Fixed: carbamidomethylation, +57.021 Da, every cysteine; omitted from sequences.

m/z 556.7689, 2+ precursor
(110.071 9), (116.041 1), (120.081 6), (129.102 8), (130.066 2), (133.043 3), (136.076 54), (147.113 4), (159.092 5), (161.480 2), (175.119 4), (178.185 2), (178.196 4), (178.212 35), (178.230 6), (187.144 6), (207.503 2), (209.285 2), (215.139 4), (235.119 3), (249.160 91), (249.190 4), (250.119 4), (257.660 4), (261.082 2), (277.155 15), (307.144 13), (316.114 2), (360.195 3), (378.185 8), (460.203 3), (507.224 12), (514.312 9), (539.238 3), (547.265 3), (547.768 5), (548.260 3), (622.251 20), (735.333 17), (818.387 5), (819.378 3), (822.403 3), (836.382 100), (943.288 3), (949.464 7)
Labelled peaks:
- 147.113: y1
- 307.144: y2
- 378.185: y3
- 507.224: y4
- 622.251: y5
- 735.333: y6
- 836.382: y7
- 949.464: y8
- 277.155: b2
- 129.102: y1-H2O
- 360.195: b3-H2O
- 249.160: a2
- 547.768: p-H2O++
- 548.260: p-NH3++
- 187.144: int(IT-CO)
- 215.139: int(IT)
- 316.114: int(DEA)
- 133.043: immonium C(cam)
- 136.076: immonium Y
Best hit: YITLDEACK
Match probability: 0.99
Formula: C48H77N11O17S
Theoretical neutral mass: 1111.5220 Da
Precursor mass error: +1.2 ppm
Explained intensity: 75%
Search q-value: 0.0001
Neutral mass: 1111.523 Da

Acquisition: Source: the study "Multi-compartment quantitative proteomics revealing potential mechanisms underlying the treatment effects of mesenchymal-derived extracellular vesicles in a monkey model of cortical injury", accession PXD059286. The sample was obtained from Macaca mulatta. The sample: material: depleted plasma; health: cortical injury of primary motor cortex; time: 14 days after injury (before second infusion). Enzymatic digestion was performed using trypsin. Fragmentation: HCD; instrument: Orbitrap Fusion Lumos.